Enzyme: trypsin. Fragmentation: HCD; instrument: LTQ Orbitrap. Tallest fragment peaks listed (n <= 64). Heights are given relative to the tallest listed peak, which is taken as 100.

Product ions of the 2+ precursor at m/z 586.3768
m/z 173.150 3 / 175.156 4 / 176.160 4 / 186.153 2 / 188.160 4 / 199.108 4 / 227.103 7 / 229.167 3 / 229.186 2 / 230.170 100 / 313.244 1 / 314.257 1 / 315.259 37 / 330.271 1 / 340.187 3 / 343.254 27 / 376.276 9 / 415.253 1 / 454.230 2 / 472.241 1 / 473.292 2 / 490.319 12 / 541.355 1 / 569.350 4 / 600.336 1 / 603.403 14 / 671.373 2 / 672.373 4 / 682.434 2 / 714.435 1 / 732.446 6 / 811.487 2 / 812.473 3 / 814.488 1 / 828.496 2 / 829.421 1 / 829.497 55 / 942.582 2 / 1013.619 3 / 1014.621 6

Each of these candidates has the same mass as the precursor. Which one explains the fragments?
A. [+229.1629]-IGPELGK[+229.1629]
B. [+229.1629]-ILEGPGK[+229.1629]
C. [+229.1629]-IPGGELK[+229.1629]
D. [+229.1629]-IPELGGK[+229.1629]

Best fit: D
Ion types: b and y; matched: 4 for A, 4 for B, 5 for C and 9 for D.

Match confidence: high, 99%
Peak identities: y1 = 376.276, y3 = 490.319, y4 = 603.403, y5 = 732.446, y6 = 829.497, y6^2+ = 415.253, b1 = 343.254, b3 = 569.350, b4 = 682.434, y3-NH3 = 473.292, y5-H2O = 714.435, y6-H2O = 811.487, y6-NH3 = 812.473, a1 = 315.259, a3 = 541.355, int(PE-CO) = 199.108, int(PE) = 227.103, int(PEL) = 340.187, int(PELGG) = 454.230, cleaved tag = 230.170